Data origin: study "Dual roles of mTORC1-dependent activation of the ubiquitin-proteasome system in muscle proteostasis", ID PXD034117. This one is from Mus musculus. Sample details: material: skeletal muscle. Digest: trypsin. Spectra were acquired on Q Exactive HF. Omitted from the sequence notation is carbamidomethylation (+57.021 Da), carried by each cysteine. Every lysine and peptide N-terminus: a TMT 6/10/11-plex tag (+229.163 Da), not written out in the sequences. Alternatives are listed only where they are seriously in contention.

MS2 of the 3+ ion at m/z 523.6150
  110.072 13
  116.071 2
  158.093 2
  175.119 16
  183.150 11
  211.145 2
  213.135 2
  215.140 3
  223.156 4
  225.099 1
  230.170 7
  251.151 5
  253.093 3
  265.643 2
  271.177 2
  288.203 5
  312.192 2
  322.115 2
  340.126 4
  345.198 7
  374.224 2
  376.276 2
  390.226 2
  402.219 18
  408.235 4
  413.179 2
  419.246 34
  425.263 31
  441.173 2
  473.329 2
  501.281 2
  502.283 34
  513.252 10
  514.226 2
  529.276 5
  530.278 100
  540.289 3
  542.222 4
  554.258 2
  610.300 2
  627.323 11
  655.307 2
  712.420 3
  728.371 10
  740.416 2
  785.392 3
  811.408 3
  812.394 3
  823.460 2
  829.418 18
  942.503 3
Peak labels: 175.119: y1 | 288.203: y2 | 425.263: y3 | 213.135: y3^2+ | 540.289: y4 | 728.371: y6 | 829.418: y7 | 345.198: b1 | 402.219: b2 | 530.278: b3 | 740.416: b5 | 942.503: b7 | 158.093: y1-17 | 271.177: y2-17 | 408.235: y3-17 | 811.408: y7-18 | 812.394: y7-17 | 513.252: b3-17 | 610.300: b4-17 | 823.460: b6-18 | 374.224: a2 | 502.283: a3 | 712.420: a5 | 183.150: internal PL-28 | 211.145: internal PL | 215.140: internal LT | 223.156: internal HI-28 | 225.099: internal DH-28 | 251.151: internal HI | 253.093: internal DH | 312.192: internal PLT | 322.115: internal SDH-18 | 340.126: internal SDH | 441.173: internal TSDH | 110.072: imm. H | 230.170: whole tag
Leading candidate: DGQPLTTSDHIR
Posterior probability: 0.99
Calculated monoisotopic mass: 1567.8157 Da; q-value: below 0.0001; Protein: Obscurin (Obscn, A2AAJ9); Location: 6246-6257; Measured neutral mass: 1567.823 Da; Order taken from the database: P4-L5